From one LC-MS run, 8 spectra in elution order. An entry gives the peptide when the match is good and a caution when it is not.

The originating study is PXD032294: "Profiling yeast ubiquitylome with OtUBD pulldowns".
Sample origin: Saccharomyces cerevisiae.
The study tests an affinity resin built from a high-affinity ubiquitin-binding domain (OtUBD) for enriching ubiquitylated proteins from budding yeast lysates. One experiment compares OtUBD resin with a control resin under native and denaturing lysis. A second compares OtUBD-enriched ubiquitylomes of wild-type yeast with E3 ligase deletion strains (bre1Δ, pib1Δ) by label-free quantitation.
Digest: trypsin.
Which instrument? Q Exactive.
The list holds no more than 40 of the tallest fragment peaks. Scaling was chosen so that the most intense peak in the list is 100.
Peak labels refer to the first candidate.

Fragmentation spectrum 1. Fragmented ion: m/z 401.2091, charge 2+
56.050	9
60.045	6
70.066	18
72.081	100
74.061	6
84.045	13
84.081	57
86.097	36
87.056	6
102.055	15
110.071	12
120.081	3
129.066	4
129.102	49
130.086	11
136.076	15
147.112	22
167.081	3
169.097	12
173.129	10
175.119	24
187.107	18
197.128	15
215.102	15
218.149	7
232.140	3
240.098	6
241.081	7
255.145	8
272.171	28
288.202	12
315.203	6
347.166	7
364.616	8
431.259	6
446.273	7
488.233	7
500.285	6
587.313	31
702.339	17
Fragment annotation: imm(S) 60.045 | imm(P) 70.066 | imm(V) 72.081 | imm(E-H2O) 84.045 | imm(E) 102.055 | y(1) 175.119 | a(2) 187.107 | b(2) 215.102 | y(2)-NH3 255.145 | y(2) 272.171 | y(4) 500.285 | y(5) 587.313 | y(6) 702.339
Call: VDSVEPR (prob. 0.99)
Theoretical neutral mass: 800.4028 Da | Error: +1.0 ppm | Species: Saccharomyces cerevisiae

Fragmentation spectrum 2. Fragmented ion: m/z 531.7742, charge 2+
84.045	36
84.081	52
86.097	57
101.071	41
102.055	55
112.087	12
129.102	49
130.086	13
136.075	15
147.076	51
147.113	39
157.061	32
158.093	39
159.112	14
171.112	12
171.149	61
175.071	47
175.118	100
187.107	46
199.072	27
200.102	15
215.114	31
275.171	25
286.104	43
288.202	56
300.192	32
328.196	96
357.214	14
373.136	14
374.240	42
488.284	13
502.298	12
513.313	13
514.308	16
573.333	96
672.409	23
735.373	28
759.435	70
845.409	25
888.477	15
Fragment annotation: imm(E-H2O) 84.045 | imm(K-NH3) 84.081 | imm(Q) 101.071 | imm(E) 102.055 | y(1)-H2O 129.102 | y(1)-NH3 130.086 | a(2) 147.076 | y(1) 147.113 | b(2)-H2O 157.061 | int SV-CO 159.112 | int VA 171.112 | b(2) 175.071 | int SV 187.107 | int AQ 200.102 | y(2) 275.171 | b(3)-H2O 286.104 | y(6)-NH3++ 328.196 | y(3)-NH3 357.214 | b(4)-H2O 373.136 | y(3) 374.240 | y(4) 502.298 | y(5) 573.333 | y(6) 672.409 | y(7) 759.435 | y(8) 888.477
Call: SSESVAQVQK (prob. 0.99)
Theoretical neutral mass: 1061.5353 Da | Error: -1.4 ppm | Species: Saccharomyces cerevisiae

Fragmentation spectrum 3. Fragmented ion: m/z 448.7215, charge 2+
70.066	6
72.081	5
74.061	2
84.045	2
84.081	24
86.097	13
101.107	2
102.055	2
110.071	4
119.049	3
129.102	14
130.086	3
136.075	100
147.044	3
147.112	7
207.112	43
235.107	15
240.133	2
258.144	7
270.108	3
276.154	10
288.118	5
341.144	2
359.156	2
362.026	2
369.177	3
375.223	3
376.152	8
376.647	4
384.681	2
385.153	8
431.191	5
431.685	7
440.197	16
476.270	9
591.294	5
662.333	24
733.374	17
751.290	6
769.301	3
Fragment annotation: imm(V) 72.081 | imm(T) 74.061 | imm(E-H2O) 84.045 | imm(K-NH3) 84.081 | imm(K) 101.107 | imm(E) 102.055 | y(1)-H2O 129.102 | y(1)-NH3 130.086 | imm(Y) 136.075 | y(1) 147.112 | a(2) 207.112 | b(2) 235.107 | y(2)-H2O 258.144 | int ADT-H2O 270.108 | y(2) 276.154 | int ADT 288.118 | int AADT 359.156 | y(3) 375.223 | y(4) 476.270 | y(5) 591.294 | y(6) 662.333 | y(7) 733.374
Call: YAADTVEK (prob. 0.99)
Theoretical neutral mass: 895.4287 Da | Error: -0.3 ppm

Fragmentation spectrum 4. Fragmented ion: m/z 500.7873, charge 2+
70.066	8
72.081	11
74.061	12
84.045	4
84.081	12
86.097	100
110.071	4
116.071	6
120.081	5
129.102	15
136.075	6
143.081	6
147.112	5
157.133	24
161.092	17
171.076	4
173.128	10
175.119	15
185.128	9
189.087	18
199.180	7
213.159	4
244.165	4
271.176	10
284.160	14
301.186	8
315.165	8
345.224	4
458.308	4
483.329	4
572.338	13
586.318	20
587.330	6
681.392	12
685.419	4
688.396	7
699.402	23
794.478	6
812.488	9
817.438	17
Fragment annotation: imm(P) 70.066 | imm(V) 72.081 | a(1) 74.061 | imm(E-H2O) 84.045 | imm(K-NH3) 84.081 | imm(L/I) 86.097 | y(1)-H2O 129.102 | y(1) 147.112 | a(2) 161.092 | b(2)-H2O 171.076 | b(2) 189.087 | b(3)-H2O 284.160 | y(6)-H2O 681.392 | y(6) 699.402 | y(7)-H2O 794.478 | y(7) 812.488
Call: TSLPEVQVK (prob. 0.50); or TSPLEVQVK (prob. 0.25)
The order of two neighbouring residues is in doubt.

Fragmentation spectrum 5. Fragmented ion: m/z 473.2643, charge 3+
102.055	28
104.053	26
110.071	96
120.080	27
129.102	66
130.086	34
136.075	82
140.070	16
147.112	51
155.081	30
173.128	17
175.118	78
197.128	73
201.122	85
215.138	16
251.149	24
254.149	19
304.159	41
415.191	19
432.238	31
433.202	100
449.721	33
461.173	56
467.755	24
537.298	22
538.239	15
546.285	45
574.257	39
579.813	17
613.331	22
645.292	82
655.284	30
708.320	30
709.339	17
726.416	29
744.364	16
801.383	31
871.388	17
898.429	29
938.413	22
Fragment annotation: imm(E) 102.055 | imm(H) 110.071 | y(1)-H2O 129.102 | y(1)-NH3 130.086 | y(1) 147.112 | y(7)++ 432.238 | b(8)++ 467.755 | b(5)-H2O 537.298 | y(10)-H2O++ 579.813 | y(5) 613.331 | y(6) 726.416
Call: QLELAHLEHSLK (prob. 0.90)
Theoretical neutral mass: 1416.7725 Da | Error: -1.0 ppm | Species: Saccharomyces cerevisiae

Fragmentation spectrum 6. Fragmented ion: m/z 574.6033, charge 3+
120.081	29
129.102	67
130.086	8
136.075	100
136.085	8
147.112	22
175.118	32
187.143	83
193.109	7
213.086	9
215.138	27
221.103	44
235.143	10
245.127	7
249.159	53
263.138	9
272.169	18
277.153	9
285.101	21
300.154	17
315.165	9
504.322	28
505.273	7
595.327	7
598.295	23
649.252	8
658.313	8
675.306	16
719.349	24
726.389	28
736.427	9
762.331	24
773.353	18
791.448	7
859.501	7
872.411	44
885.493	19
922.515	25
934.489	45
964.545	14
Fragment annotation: imm(F) 120.081 | y(1) 175.118 | b(2)-CH4SO 221.103 | b(2) 285.101 | y(8)++ 505.273 | y(4) 598.295 | b(6)-CH4SO 649.252 | y(12)++ 719.349 | y(5) 726.389 | y(7) 922.515
Call: M(+15.99)HPDTDSPVKEFFR (prob. 0.90)
Theoretical neutral mass: 1720.7879 Da | Error: +0.1 ppm

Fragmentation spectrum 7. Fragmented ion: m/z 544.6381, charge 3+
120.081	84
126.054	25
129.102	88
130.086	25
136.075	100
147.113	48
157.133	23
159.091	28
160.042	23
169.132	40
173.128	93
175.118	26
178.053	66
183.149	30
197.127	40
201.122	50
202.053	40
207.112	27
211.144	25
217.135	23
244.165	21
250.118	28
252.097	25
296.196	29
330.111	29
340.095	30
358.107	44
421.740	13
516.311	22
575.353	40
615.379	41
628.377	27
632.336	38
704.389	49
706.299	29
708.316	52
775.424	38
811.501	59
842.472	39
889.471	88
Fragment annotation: y(1)-H2O 129.102 | y(1)-NH3 130.086 | imm(Y) 136.075 | y(1) 147.113 | b(2)-NH3 211.144 | int PVV 296.196 | y(5) 516.311 | y(6) 615.379 | b(6) 708.316 | y(8) 811.501
Call: VKDSDYIPVVVVGNK (prob. 0.90)
Theoretical neutral mass: 1630.8930 Da | Error: -0.3 ppm | Species: Saccharomyces cerevisiae

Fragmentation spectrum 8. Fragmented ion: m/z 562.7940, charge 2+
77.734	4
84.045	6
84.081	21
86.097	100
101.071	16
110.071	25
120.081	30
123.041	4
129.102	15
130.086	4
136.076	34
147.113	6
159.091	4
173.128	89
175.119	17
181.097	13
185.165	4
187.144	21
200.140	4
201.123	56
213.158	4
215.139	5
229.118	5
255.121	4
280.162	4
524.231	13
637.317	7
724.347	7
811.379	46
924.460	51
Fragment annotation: imm(L/I) 86.097 | a(2) 173.128 | y(1) 175.119 | int VI-CO 185.165 | b(2) 201.123 | int VI 213.158 | y(4) 524.231 | y(5) 637.317 | y(6) 724.347 | y(7) 811.379 | y(8) 924.460
Call: TVISSLSLC(+45.99)R (prob. 0.99)
Theoretical neutral mass: 1123.5730 Da | Error: +0.4 ppm | Species: Saccharomyces cerevisiae